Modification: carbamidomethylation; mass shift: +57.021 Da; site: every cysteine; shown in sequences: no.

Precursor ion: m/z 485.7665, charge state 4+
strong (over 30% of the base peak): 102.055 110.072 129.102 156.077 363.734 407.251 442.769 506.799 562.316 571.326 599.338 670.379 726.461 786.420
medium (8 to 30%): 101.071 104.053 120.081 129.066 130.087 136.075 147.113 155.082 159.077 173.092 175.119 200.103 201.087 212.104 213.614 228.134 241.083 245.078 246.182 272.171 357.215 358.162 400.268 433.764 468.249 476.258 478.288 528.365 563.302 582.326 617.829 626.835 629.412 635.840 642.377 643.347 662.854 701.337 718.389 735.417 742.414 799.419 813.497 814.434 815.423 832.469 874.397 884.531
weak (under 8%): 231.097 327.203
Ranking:
1. KLDEIAEEAAASP[Oxidation]AKKPR (more likely than not, 65%)
Measured neutral mass: 1939.037 Da
Annotation: [(506.799, "y10^2+"), (102.055, "E immonium"), (599.338, "b5"), (571.326, "y11^2+"), (670.379, "b6"), (562.316, "y11-H2O^2+"), (175.119, "y1"), (272.171, "y2"), (799.419, "b7"), (635.840, "y12^2+"), (662.854, "y13-NH3^2+"), (468.249, "b4-H2O"), (358.162, "internal-LDE"), (400.268, "y3"), (626.835, "y12-H2O^2+"), (528.365, "y4"), (357.215, "b3")]

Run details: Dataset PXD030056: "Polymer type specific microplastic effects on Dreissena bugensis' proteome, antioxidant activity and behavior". In terms of species, the sample is from Dreissena rostriformis bugensis. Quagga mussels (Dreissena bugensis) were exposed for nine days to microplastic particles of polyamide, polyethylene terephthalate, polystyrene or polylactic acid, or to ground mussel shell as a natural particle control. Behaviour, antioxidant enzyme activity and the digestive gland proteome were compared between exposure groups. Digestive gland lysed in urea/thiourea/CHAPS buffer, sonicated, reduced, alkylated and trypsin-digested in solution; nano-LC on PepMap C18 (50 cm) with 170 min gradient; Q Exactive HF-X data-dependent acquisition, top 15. Sample details: material: digestive gland. The proteins were cleaved with trypsin. Run on Q Exactive HF-X.